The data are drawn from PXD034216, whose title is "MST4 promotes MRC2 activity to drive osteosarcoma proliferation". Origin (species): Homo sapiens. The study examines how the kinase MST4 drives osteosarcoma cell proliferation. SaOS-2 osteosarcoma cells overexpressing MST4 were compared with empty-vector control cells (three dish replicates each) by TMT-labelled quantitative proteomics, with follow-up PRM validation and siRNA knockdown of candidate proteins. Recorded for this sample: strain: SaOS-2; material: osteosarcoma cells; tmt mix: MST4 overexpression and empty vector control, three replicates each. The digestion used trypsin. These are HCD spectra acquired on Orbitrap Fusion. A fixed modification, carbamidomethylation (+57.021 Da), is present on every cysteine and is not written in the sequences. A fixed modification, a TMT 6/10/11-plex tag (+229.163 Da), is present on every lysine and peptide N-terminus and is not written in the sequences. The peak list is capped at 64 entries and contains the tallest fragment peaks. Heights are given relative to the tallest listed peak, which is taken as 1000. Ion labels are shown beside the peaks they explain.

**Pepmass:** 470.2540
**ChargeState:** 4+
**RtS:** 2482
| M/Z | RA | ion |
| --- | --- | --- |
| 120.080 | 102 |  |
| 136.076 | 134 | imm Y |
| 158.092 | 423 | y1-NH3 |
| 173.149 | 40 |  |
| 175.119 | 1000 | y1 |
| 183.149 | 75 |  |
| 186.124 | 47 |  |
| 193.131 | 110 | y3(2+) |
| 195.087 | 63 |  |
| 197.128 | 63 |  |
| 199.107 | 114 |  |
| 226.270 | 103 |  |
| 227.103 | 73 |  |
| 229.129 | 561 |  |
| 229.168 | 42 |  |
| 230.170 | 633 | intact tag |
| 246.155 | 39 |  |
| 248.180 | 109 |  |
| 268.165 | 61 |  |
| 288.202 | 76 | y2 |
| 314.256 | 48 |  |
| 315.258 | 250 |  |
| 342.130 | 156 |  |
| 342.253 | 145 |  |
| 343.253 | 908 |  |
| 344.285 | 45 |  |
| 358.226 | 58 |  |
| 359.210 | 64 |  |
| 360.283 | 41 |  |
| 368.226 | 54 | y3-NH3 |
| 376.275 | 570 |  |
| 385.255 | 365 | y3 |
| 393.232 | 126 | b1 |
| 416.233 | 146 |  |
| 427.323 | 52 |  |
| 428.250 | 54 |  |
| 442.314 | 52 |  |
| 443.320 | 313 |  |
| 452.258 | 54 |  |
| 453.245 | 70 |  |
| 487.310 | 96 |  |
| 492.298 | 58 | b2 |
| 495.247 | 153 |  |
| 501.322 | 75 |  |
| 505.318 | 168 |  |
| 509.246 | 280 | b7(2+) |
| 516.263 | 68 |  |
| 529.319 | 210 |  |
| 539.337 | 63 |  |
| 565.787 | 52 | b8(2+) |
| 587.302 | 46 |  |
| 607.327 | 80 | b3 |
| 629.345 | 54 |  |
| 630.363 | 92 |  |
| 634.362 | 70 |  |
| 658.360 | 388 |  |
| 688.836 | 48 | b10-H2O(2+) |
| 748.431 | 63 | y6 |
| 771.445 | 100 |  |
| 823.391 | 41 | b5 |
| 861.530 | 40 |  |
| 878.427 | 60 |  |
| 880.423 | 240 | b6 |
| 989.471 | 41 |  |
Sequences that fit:
* YVDSEGHLYTVPIR (confidence 99%)
Modifications: only the fixed ones
Formula: C83[13C]4H133N20[15N]O25
Theoretical neutral mass: 1876.9886 Da
Explained intensity: 38%
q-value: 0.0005
Protein match: Caveolin-1 (CAV1, Q03135)
Organism: Homo sapiens
Residues the ladder does not order: S4-E5, Y9-V11